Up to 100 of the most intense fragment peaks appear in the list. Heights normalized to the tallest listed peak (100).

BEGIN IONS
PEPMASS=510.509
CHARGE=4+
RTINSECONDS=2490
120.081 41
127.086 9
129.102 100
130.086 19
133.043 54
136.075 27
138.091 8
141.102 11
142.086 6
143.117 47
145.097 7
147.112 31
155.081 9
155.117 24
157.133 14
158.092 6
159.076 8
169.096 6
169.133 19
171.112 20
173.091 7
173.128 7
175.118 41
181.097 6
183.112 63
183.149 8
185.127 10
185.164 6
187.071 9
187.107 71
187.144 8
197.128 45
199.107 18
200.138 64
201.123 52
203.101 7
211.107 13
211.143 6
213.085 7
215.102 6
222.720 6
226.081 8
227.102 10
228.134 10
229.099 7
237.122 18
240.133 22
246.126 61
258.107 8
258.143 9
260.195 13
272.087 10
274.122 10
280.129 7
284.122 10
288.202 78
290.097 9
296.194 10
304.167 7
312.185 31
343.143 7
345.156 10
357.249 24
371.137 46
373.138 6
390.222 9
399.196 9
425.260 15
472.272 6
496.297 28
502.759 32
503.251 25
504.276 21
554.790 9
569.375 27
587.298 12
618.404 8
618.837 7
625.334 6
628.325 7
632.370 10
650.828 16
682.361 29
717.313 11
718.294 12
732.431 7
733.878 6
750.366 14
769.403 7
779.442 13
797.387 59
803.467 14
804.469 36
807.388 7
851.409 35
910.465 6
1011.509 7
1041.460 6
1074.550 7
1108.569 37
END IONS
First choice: EVC(cam)LATEKPTIN(deam)GEAIHR
Confidence: 98%
Runners-up: none found
PTMs: carbamidomethylation on C3 and deamidation on N12; Monoisotopic mass: 2038.0153 Da; Intensity explained: 24%; Bond coverage: 12 of 17; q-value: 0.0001; Measured neutral mass: 2038.007 Da
Assignments: immonium C(cam) (133.043) | y1-NH3 (158.092) | y1 (175.118) | a2 (201.123) | b2-H2O (211.107) | internal GEA (258.107) | internal C(cam)LA (345.156) | b3-H2O (371.137) | y7^2 (399.196) | y3 (425.260) | y4 (496.297) | y10^2 (554.790) | y11^2 (618.837) | y5 (625.334) | y6 (682.361) | y13^2 (733.878) | y14^2 (769.403) | y7 (797.387) | y8 (910.465) | y9 (1011.509) | y10 (1108.569)

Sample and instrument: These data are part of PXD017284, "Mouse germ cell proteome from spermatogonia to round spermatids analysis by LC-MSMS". The origin of the sample is Mus musculus. Sample conditions: material: male germ cells; fraction: fraction 1. Protease for the digest: trypsin. Measured on Q Exactive HF (HCD).